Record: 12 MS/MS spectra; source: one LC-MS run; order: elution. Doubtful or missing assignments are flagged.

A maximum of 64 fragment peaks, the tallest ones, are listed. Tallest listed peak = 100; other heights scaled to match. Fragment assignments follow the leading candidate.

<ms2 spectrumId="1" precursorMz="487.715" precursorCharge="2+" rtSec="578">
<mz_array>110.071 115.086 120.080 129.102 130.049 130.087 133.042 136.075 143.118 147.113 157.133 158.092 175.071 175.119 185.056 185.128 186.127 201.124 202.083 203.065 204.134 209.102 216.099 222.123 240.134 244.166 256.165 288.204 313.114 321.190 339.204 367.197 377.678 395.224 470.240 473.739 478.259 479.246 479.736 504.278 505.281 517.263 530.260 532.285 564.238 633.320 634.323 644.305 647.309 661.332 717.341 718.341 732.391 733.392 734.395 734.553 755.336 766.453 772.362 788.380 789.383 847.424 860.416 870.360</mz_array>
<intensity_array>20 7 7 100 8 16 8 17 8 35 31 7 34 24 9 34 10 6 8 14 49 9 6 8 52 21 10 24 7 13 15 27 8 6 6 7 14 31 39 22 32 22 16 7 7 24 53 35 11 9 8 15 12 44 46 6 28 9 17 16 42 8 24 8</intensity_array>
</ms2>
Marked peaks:
y1 +K	147.113
y2 +G	204.134
y3 +Y	367.197
y4 +Y	530.260
y5 +N	644.305
y6 +Q	772.362
b2 +DS	203.065
y1-H2O	129.102
y1-NH3	130.087
y6-NH3	755.336
b2-H2O	185.056
b3-H2O	313.114
a2	175.071
immonium Y	136.075
Sequences that fit: {"DSQNYYGK": "99%"}

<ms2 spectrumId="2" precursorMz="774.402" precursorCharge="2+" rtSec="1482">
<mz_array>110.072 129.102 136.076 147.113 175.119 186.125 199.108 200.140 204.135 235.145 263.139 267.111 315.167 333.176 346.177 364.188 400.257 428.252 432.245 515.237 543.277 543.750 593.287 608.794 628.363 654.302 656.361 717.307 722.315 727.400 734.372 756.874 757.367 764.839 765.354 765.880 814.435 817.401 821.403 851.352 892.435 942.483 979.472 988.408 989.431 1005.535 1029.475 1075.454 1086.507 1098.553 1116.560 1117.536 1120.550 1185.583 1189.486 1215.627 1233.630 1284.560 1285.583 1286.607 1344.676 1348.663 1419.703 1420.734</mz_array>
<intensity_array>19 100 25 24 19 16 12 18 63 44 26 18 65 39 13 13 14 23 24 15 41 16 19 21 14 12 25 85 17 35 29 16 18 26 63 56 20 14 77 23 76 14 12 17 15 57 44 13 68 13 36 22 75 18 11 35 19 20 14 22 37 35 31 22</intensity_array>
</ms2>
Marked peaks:
y1 +K	147.113
y2 +G	204.135
y3 +E	333.176
y4 +V	432.245
y8	734.372
y9 +S	821.403
y10 +A	892.435
y11 +L	1005.535
y12 +D	1120.550
y13 +I	1233.630
y14 +D	1348.663
y15 +A	1419.703
b2 +KA	200.140
b3 +D	315.167
b4 +I	428.252
b5 +D	543.277
b6 +L	656.361
b7 +A	727.400
b8 +S	814.435
b12	1116.560
b13 +V	1215.627
b14 +E	1344.676
y1-H2O	129.102
y2-H2O	186.125
b12-H2O	1098.553
a4	400.257
precursor-NH3²⁺	765.880
Sequences that fit: {"KADIDLASGSSAVEGK": "99%"}

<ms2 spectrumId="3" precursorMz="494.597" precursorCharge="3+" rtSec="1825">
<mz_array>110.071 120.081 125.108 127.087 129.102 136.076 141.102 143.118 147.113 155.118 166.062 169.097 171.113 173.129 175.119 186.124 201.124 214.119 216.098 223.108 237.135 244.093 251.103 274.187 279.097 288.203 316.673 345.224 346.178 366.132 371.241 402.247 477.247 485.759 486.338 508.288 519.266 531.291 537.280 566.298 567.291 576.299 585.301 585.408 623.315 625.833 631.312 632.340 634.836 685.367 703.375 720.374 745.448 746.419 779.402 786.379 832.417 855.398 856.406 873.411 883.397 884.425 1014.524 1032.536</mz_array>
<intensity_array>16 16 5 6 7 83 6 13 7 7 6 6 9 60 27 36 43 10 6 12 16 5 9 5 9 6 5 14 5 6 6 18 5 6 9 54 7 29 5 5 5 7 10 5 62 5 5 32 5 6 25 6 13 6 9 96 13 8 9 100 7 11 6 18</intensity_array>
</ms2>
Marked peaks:
y1 +R	175.119
y2 +I	288.203
y3 +N	402.247
y4 +E	531.291
y5 +T	632.340
y5²⁺	316.673
y6 +A	703.375
y7 +E	832.417
y9 +SL	1032.536
y10²⁺ +H	585.301
y11²⁺ +V	634.836
b2 +NV	214.119
b5 +VHS	537.280
b7 +LE	779.402
y6-H2O	685.367
y9-H2O	1014.524
y10-H2O²⁺	576.299
y11-H2O²⁺	625.833
b5-H2O	519.266
a2	186.124
immonium H	110.071
Sequences that fit: {"NVVHSLEATENIR": "99%"}

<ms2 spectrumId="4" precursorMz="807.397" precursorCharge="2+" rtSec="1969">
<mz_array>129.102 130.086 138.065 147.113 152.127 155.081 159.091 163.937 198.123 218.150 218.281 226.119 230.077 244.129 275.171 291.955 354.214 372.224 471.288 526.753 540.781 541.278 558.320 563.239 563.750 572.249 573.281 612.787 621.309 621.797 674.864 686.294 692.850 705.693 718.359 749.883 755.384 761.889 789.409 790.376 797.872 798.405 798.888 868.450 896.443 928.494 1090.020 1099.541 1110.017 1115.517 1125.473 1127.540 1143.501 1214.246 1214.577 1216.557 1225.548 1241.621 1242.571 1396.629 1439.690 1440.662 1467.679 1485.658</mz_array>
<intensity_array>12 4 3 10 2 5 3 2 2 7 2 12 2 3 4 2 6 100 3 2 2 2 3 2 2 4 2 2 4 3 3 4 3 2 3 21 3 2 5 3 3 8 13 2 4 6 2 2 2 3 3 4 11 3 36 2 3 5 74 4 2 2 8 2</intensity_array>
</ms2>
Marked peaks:
y1 +K	147.113
y2 +A	218.150
y3 +G	275.171
y4 +P	372.224
y5 +V	471.288
y6 +S	558.320
y7 +C[Carbamidomethyl]	718.359
y9 +PI	928.494
y12²⁺ +WNR	692.850
y13²⁺ +N	749.883
b2 +DN	230.077
b5 +WNR	686.294
b7 +PI	896.443
b9 +C[Carbamidomethyl]S	1143.501
b9²⁺	572.249
b10 +V	1242.571
b10²⁺	621.797
b12 +PG	1396.629
b13 +A	1467.679
y1-H2O	129.102
y1-NH3	130.086
y4-H2O	354.214
b9-H2O	1125.473
b9-H2O²⁺	563.239
b9-NH3²⁺	563.750
b10-NH3	1225.548
b10-H2O²⁺	612.787
a10	1214.577
a13	1439.690
precursor-H2O²⁺	798.405
precursor-NH3²⁺	798.888
PG internal	155.081
PGA internal	226.119
immonium W	159.091
Sequences that fit: {"DNWNRPIC[Carbamidomethyl]SVPGAK": "99%"}

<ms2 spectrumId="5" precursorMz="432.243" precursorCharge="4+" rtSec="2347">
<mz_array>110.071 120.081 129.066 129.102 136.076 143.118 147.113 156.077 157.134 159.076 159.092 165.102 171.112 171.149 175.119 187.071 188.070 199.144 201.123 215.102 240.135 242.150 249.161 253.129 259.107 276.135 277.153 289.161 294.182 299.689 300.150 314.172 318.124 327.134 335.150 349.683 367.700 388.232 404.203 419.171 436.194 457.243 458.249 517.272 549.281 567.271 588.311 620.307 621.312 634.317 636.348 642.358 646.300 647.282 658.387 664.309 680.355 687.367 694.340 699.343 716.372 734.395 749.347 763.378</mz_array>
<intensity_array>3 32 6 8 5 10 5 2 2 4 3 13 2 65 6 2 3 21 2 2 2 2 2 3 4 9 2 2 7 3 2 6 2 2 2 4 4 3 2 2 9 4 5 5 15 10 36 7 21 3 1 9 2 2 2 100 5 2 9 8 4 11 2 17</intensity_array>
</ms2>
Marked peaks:
y1 +R	175.119
y6	642.358
y4-NH3	457.243
y12-NH3²⁺	680.355
immonium H	110.071
immonium Y	136.076
Sequences that fit: {"VLHYLAMQKPADLAR": "60%"}

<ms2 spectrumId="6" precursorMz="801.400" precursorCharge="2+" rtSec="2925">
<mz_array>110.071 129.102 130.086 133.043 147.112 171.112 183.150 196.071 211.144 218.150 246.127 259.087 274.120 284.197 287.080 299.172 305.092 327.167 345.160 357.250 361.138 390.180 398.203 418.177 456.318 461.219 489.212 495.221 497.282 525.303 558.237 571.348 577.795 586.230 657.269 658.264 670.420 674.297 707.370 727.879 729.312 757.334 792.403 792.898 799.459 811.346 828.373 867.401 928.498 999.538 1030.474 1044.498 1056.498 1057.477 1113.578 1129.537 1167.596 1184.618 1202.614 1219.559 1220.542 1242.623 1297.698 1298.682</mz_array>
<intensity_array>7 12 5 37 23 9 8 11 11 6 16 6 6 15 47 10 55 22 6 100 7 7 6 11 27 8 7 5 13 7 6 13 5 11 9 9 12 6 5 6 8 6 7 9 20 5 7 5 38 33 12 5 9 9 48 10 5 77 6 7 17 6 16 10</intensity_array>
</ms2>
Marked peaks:
y1 +K	147.112
y3 +PI	357.250
y4 +V	456.318
y5 +D	571.348
y6 +V	670.420
y7 +E	799.459
y8 +E	928.498
y9 +A	999.538
y10 +N	1113.578
y11 +A	1184.618
y12 +I	1297.698
b3 +GSC[Carbamidomethyl]	305.092
b4 +I	418.177
b5 +A	489.212
b7 +NA	674.297
y1-H2O	129.102
y1-NH3	130.086
y11-NH3	1167.596
b3-H2O	287.080
b6-NH3	586.230
b7-NH3	657.269
a4	390.180
a5	461.219
PI-CO internal	183.150
PI internal	211.144
C[Carbamidomethyl]I-CO internal	246.127
C[Carbamidomethyl]I internal	274.120
IAN internal	299.172
C[Carbamidomethyl]IA internal	345.160
immonium C(cam)	133.043
Sequences that fit: {"GSC[Carbamidomethyl]IANAEEVDVPIK": "99%"}

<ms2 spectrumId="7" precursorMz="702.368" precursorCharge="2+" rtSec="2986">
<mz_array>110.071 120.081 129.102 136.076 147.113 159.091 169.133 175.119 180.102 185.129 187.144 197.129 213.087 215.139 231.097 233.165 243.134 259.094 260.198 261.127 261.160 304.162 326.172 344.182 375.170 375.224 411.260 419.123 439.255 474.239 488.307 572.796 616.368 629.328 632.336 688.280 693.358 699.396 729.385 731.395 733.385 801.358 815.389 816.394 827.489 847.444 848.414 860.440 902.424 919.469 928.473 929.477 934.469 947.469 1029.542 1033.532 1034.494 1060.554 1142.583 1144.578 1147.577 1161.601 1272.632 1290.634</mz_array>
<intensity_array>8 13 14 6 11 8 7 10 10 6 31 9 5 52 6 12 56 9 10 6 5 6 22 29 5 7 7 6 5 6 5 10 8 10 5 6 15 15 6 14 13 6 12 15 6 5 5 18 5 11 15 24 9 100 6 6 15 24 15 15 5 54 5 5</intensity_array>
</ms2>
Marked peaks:
y1 +K	147.113
y2 +L	260.198
y3 +D	375.224
y4 +L	488.307
y5 +Q	616.368
y6 +D	731.395
y7 +E	860.440
y8 +S	947.469
y8²⁺	474.239
y9 +I	1060.554
y10 +T	1161.601
y11 +E	1290.634
b2 +LE	243.134
b3 +T	344.182
y1-H2O	129.102
y10-NH3	1144.578
y10-NH3²⁺	572.796
y11-H2O	1272.632
b3-H2O	326.172
b4-H2O	439.255
a2	215.139
precursor-H2O²⁺	693.358
ET-H2O internal	213.087
ET internal	231.097
Sequences that fit: {"LETISEDQLDLK": "99%"}
Another precursor seems to contribute: EEIDWTTNELR (2+, m/z 703.33): y1 175.119, b2 259.094, y5 632.336, y6 733.385, y7 919.469, y8 1034.494, y9 1147.577

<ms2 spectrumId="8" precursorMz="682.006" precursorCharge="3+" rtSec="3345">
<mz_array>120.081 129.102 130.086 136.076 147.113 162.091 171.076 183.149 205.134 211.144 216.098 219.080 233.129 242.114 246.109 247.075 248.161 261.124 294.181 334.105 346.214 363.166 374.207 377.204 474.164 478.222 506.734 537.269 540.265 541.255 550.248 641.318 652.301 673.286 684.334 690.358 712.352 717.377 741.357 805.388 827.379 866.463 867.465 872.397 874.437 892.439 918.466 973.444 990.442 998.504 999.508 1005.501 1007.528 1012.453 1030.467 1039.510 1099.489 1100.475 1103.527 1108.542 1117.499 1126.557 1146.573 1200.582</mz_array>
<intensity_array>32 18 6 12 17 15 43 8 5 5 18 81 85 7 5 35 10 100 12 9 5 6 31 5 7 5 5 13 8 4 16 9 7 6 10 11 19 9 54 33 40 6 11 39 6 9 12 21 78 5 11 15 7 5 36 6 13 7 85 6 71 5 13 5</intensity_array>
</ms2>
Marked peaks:
y1 +K	147.113
y6	690.358
y7 +D	805.388
y8 +L	918.466
y9 +S	1005.501
b8	892.439
b9 +F	1039.510
y1-H2O	129.102
y1-NH3	130.086
b2-NH3	211.144
b8-H2O	874.437
b10-H2O	1108.542
immonium F	120.081
Sequences that fit: {"KVATEFESFSLDSTFHAK": "90%"}
Another precursor seems to contribute: DMSGTMGFNEFK (2+, m/z 682.29): b2 247.075, y2 294.181, b3 334.105, y4 537.269, y5 684.334, y6 741.357, y7 872.397, y8 973.444, y9 1030.467, y10 1117.499

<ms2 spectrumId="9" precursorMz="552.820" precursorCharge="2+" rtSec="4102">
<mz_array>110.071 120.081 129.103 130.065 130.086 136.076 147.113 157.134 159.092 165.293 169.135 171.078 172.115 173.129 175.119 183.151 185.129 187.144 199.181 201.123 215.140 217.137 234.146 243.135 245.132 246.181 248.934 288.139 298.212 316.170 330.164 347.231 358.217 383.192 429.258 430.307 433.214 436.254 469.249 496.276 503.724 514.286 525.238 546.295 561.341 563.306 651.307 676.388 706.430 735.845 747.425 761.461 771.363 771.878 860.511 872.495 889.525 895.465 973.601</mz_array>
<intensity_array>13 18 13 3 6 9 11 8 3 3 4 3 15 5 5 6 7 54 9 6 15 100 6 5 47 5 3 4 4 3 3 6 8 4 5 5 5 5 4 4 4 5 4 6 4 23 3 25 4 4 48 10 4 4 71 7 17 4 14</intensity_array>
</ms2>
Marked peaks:
y1 +K	147.113
y2 +S	234.146
y3 +L	347.231
y5 +SE	563.306
y6 +I	676.388
y7 +A	747.425
y8 +L	860.511
y9 +L	973.601
b2 +ML	245.132
b3 +L	358.217
b4 +A	429.258
y1-H2O	129.103
y1-NH3	130.086
a2	217.137
LA-CO internal	157.134
IS-CO internal	173.129
LA internal	185.129
IS internal	201.123
EL-CO internal	215.140
EL internal	243.135
LLA internal	298.212
ISE internal	330.164
Sequences that fit: {"MLLAISELSK": "99%"}

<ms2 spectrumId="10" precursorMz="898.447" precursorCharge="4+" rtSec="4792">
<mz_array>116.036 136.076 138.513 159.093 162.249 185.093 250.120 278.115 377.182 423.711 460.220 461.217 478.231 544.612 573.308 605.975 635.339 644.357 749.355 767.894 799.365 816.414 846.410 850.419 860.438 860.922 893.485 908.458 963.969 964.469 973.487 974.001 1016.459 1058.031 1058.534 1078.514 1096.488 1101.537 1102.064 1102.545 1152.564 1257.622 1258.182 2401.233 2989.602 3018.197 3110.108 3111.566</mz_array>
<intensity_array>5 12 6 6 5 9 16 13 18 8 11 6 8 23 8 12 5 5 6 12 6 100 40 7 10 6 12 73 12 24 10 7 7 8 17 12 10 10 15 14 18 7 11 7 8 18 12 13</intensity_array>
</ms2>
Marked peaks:
y13²⁺	767.894
y14²⁺ +P	816.414
y14³⁺	544.612
y16²⁺ +PS	908.458
y16³⁺	605.975
y19²⁺ +GLE	1058.031
y20²⁺ +S	1101.537
b2 +NY	278.115
b3 +V	377.182
b4 +T	478.231
b7 +IMQ	850.419
b8 +N	964.469
b9 +N	1078.514
y17-H2O²⁺	963.969
b4-H2O	460.220
b5-H2O	573.308
a2	250.120
PS internal	185.093
immonium Y	136.076
y19²⁺ isotope	1058.534
Sequences that fit: {"NYVTIMQNNPLTSGLEPSPPQC[Carbamidomethyl]DYIRPSLTGK": "90%"}

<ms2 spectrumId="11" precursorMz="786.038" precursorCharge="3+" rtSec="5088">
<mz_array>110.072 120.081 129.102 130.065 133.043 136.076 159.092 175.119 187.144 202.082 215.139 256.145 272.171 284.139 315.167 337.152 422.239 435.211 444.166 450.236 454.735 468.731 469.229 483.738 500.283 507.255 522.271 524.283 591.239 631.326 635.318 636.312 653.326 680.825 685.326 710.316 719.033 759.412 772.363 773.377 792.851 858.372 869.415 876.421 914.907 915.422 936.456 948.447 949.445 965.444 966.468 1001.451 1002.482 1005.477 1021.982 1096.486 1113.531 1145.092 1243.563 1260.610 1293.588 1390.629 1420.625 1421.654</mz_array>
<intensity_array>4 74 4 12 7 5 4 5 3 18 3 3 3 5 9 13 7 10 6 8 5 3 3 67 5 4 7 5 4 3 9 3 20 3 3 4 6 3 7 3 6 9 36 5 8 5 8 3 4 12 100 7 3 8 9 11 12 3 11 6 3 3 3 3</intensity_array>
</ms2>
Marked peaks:
y1 +R	175.119
y4 +PSY	522.271
y5 +Y	685.326
y6 +S	772.363
y7 +P	869.415
y7²⁺	435.211
y8 +P	966.468
y8²⁺	483.738
y9 +F	1113.531
y10 +F	1260.610
y11 +C[Carbamidomethyl]	1420.625
b6	653.326
b8 +PW	936.456
b9 +C[Carbamidomethyl]	1096.486
b10 +F	1243.563
b11 +F	1390.629
y8-H2O	948.447
y8-NH3	949.445
b3-H2O	337.152
b4-H2O	450.236
b5-H2O	507.255
b6-H2O	635.318
PW-CO internal	256.145
PW internal	284.139
PQIGQ internal	524.283
PWC[Carbamidomethyl]F internal	591.239
immonium F	120.081
immonium C(cam)	133.043
immonium Y	136.076
immonium W	159.092
Sequences that fit: {"EPQIGQPWC[Carbamidomethyl]FFPPSYPSYR": "99%"}

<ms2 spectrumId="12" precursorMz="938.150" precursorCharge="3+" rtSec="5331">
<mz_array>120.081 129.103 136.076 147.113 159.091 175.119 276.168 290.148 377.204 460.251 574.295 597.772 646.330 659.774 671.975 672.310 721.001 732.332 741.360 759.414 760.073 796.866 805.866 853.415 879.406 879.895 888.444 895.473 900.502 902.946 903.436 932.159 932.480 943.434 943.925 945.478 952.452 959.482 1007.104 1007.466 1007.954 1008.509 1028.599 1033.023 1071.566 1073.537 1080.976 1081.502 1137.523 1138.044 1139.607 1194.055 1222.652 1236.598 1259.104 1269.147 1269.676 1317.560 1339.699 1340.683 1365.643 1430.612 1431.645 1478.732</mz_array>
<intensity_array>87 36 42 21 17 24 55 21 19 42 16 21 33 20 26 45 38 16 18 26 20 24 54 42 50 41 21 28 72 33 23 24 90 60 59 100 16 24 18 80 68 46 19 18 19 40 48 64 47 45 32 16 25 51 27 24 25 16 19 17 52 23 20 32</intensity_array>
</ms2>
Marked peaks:
y1 +R	175.119
y2 +T	276.168
y7	895.473
y10 +DVI	1222.652
b11	1339.699
b14²⁺ +NHD	853.415
b15²⁺ +V	902.946
b16²⁺ +I	959.482
b17²⁺ +F	1033.023
b21²⁺	1269.147
precursor-NH3³⁺	932.480
immonium F	120.081
Sequences that fit: {"RDVEQLEQLIDNHDVIFLLMDTR": "90%"}

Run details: This one is from Mus musculus. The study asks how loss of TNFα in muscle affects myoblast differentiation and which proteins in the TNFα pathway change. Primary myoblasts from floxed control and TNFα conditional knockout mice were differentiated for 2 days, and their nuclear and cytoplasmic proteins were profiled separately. Experimental condition: material: primary myoblasts; genotype: floxed control (Tnf flox); time: 2 days differentiation; extract: cytoplasmic protein fraction. Enzymatic digestion was performed using trypsin. Acquired on Orbitrap Exploris 480 with HCD.